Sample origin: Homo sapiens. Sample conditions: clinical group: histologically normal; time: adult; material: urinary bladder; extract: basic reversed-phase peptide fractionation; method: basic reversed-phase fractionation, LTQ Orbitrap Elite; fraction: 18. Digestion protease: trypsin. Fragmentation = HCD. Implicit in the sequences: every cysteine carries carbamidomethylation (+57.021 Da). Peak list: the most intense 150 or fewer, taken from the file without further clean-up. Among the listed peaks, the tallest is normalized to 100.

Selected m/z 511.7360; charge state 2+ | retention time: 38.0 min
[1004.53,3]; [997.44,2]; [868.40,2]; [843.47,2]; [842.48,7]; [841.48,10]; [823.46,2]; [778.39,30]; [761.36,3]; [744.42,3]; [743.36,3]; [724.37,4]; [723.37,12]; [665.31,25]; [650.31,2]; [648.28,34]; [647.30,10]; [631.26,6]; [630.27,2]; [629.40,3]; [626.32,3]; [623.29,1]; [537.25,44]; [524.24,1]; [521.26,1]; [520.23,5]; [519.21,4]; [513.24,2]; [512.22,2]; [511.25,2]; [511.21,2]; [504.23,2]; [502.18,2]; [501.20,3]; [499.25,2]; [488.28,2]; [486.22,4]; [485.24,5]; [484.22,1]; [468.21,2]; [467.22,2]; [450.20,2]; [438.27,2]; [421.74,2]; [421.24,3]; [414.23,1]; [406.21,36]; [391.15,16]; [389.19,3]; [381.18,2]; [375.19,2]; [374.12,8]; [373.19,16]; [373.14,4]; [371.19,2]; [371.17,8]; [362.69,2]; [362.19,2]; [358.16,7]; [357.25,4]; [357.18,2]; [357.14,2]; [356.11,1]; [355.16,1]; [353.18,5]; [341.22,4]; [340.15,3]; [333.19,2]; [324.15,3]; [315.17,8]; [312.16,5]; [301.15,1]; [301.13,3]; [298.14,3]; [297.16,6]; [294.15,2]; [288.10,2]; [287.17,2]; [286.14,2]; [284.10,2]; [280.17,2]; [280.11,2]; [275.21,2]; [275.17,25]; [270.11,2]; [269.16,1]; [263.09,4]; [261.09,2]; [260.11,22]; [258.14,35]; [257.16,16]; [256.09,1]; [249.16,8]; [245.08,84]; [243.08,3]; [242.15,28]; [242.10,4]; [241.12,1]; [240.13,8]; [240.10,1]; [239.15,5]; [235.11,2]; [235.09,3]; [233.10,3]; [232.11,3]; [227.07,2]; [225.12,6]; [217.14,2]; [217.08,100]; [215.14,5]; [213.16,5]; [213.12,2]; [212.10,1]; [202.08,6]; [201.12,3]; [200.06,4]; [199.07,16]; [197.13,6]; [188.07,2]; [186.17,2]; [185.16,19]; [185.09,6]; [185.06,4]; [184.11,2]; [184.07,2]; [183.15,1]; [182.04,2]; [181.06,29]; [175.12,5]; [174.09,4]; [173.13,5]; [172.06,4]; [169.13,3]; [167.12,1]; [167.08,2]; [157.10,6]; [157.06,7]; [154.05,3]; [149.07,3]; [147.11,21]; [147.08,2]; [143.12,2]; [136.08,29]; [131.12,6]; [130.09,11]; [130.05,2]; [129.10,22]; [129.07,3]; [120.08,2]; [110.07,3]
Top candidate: DELQMMQK
Estimated probability: 99%
Mods: none; Molecular formula: C41H71N11O15S2; Precursor mass error: +0.2 ppm; Bonds covered: 6 of 7; Source protein: TRIO and F-actin-binding protein (TRIOBP, Q9H2D6); Measured neutral mass: 1021.457 Da
Annotated peaks: 129.10 is y1-H2O | 130.09 is y1-NH3 | 147.11 is y1 | 217.08 is a2 | 227.07 is b2-H2O | 232.11 is internal QM-CO | 235.09 is internal MM-CO | 242.15 is internal LQ | 245.08 is b2 | 257.16 is y2-H2O | 258.14 is y2-NH3 | 260.11 is internal QM | 263.09 is internal MM | 275.17 is y2 | 340.15 is b3-H2O | 353.18 is internal ELQ-H2O | 358.16 is b3 | 371.19 is internal ELQ | 373.19 is internal LQM | 389.19 is y3-NH3 | 391.15 is internal QMM | 406.21 is y3 | 468.21 is b4-H2O | 486.22 is b4 | 504.23 is internal LQMM | 519.21 is internal QMMQ | 520.23 is y4-NH3 | 537.25 is y4 | 648.28 is y5-NH3 | 665.31 is y5 | 761.36 is y6-NH3 | 778.39 is y6